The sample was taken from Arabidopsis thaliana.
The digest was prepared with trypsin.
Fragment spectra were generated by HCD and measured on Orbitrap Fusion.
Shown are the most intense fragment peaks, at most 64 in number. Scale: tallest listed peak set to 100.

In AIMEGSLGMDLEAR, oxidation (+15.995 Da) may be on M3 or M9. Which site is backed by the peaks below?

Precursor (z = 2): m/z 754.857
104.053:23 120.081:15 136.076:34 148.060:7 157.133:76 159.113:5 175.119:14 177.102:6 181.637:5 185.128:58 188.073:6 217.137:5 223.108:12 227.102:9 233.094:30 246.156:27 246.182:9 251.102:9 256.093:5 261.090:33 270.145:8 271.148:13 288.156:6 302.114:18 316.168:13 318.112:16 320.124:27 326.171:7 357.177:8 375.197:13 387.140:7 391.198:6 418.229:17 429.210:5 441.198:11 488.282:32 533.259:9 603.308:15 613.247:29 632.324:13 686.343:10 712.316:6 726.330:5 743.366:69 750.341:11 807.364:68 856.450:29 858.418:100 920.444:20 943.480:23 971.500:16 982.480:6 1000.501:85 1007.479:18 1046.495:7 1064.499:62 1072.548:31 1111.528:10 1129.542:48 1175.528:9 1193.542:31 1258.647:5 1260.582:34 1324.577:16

M9 is the site: AIMEGSLGM(ox)DLEAR. M9 accounts for y(7) at 807.364, y(10) at 1064.499 and y(11) at 1193.542, which M3 cannot do.

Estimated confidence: confident, 99%
Fragment annotation: 104.053: imm. M | 157.133: a(2) | 175.119: y(1) | 185.128: b(2) | 246.156: y(2) | 316.168: b(3) | 318.112: internal MEG | 375.197: y(3) | 488.282: y(4) | 603.308: y(5) | 686.343: y(6)-CH4SO | 743.366: y(7)-CH4SO | 750.341: y(6) | 807.364: y(7) | 856.450: y(8)-CH4SO | 920.444: y(8) | 943.480: y(9)-CH4SO | 1000.501: y(10)-CH4SO | 1007.479: y(9) | 1046.495: y(10)-H2O | 1064.499: y(10) | 1129.542: y(11)-CH4SO | 1175.528: y(11)-H2O | 1193.542: y(11) | 1260.582: y(12)-CH4SO | 1324.577: y(12)
Likely also present: YSSVTLPEVDGDVK (2+, m/z 754.88): 246.182: y(2) | 251.102: b(2) | 418.229: y(4) | 533.259: y(5) | 632.324: y(6) | 858.418: y(8) | 971.500: y(9) | 1072.548: y(10) | 1258.647: y(12)